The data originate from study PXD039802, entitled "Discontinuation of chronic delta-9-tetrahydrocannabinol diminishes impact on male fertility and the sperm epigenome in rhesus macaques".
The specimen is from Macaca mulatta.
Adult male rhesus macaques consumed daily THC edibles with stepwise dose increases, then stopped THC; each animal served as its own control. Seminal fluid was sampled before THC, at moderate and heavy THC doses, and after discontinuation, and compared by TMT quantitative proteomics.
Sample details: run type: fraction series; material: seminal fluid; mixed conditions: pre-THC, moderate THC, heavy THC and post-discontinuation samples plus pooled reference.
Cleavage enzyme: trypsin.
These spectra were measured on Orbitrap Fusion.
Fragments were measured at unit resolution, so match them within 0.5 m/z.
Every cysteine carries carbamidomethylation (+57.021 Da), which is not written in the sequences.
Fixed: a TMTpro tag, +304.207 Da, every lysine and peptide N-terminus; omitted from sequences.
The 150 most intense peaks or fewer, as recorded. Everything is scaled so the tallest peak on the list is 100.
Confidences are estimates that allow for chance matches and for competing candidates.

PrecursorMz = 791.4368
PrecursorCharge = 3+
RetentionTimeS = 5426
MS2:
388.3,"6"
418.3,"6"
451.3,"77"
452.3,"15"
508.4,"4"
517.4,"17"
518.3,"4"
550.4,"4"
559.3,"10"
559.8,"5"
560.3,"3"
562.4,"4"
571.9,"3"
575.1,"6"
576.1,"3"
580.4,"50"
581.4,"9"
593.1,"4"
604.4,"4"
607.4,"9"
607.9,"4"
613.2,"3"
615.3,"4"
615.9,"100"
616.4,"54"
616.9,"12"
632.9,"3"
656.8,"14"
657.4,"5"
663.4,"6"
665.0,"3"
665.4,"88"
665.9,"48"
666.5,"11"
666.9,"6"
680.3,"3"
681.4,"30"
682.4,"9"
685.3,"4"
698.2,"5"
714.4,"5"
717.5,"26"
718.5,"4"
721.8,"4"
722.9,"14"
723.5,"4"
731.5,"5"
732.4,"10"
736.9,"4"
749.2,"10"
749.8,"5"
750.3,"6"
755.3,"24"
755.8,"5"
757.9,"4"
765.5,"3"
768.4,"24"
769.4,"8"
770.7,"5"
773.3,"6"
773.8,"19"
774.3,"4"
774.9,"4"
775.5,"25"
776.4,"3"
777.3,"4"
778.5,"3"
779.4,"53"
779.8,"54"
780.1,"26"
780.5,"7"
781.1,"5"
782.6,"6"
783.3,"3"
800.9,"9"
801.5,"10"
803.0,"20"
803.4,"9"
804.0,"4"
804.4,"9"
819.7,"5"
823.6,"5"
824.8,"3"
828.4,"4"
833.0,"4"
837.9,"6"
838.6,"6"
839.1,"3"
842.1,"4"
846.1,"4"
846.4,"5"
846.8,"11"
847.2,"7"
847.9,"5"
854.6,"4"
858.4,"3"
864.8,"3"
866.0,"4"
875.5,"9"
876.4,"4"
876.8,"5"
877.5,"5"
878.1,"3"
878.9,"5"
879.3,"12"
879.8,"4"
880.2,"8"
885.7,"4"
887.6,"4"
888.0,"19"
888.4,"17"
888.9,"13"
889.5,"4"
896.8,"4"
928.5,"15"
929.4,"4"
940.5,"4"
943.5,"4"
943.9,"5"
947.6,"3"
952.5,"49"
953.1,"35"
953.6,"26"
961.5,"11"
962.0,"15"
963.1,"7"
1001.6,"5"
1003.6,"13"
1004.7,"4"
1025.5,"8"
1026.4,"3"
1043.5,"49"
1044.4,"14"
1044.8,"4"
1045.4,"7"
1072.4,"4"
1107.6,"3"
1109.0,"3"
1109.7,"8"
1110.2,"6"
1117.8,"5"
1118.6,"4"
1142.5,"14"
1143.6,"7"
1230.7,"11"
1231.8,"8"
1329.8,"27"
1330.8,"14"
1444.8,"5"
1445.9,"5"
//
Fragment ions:
m/z 418.3: b1
m/z 451.3: y1
m/z 452.3: y1 isotope
m/z 517.4: b2
m/z 518.3: b2 isotope
m/z 559.3: b8 2+
m/z 580.4: y2
m/z 581.4: y2 isotope
m/z 604.4: b3
m/z 615.9: b9 2+
m/z 663.4: y3-H2O
m/z 665.4: b10 2+
m/z 681.4: y3
m/z 682.4: y3 isotope
m/z 717.5: b4
m/z 718.5: b4 isotope
m/z 722.9: b11 2+
m/z 768.4: y4
m/z 769.4: y4 isotope
m/z 803.0: b12 2+
m/z 846.8: b13 2+
m/z 875.5: b6
m/z 876.4: b6 isotope
m/z 888.0: b14-H2O 2+
m/z 928.5: y5
m/z 929.4: y5 isotope
m/z 952.5: b15-H2O 2+
m/z 961.5: b15 2+
m/z 1003.6: b7
m/z 1004.7: b7 isotope
m/z 1025.5: y6-H2O
m/z 1026.4: y6-H2O isotope
m/z 1043.5: y6
m/z 1044.4: y6 isotope
m/z 1142.5: y7
m/z 1143.6: y7 isotope
m/z 1230.7: b9
m/z 1231.8: b9 isotope
m/z 1329.8: b10
m/z 1330.8: b10 isotope
m/z 1444.8: b11
m/z 1445.9: b11 isotope
Ranked matches:
- LVSLSAQNLVDCSTEK | secure, 99%
Error: -1.2 ppm
Share of listed intensity explained: 48%
Measured neutral mass: 2371.289 Da
Residues the ladder does not order: S5-A6